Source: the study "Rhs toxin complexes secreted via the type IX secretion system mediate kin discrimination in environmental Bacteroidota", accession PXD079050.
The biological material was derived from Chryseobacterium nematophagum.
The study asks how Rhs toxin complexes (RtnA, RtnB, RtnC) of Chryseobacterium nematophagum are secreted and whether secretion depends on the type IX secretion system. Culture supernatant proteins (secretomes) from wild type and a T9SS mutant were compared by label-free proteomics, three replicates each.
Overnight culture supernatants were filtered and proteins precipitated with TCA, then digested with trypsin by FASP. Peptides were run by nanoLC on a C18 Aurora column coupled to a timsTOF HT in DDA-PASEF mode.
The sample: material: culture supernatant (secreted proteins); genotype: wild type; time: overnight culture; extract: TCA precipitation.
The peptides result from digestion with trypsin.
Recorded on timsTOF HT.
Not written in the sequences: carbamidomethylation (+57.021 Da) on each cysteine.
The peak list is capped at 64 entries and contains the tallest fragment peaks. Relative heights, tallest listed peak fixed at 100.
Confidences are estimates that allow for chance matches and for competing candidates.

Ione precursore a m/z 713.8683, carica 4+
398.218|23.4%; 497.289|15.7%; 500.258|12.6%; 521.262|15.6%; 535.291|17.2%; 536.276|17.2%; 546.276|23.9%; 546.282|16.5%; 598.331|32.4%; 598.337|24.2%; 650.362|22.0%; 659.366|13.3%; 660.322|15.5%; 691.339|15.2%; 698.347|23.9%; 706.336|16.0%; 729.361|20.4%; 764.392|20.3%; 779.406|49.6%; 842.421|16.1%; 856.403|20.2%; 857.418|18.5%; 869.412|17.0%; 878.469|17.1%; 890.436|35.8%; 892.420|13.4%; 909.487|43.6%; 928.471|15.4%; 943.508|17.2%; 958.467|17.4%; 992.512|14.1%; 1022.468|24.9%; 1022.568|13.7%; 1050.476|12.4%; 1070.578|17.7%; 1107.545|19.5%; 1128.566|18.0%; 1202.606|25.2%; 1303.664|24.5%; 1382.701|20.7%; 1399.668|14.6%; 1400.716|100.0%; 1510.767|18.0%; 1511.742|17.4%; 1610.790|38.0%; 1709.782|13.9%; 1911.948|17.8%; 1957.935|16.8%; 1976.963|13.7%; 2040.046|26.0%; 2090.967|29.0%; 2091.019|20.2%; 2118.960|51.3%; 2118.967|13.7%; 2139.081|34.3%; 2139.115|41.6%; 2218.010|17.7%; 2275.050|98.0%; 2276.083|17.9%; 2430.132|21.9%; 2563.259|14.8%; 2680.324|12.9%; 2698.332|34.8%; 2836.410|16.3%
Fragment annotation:
546.276 y4
659.366 y5 +I
943.508 y8 +GNI
1202.606 y10 +MQ
1303.664 y11 +T
1400.716 y12 +P
398.218 b3 +FIH
497.289 b4 +V
598.337 b5 +T
909.487 b8 +PVN[+0.9840]
1022.568 b9 +L
1382.701 y12-H2O
1510.767 y13-H2O
1511.742 y13-NH3
Candidate: FIHVTPVN[+0.9840]LSTNQPTMQGNIIHAYR
Estimated confidence: fairly high, 85%
Other possibilities: none found
Mods: deamidation on N8
Chemical formula: C127H198N36O37S
Precursor error: +0.1 ppm
Bond coverage: 11 of 24
Stretches of unproven order: F1-H3, P6-N8, S10-Q13, M16-Q17, G18-I20, H22-R25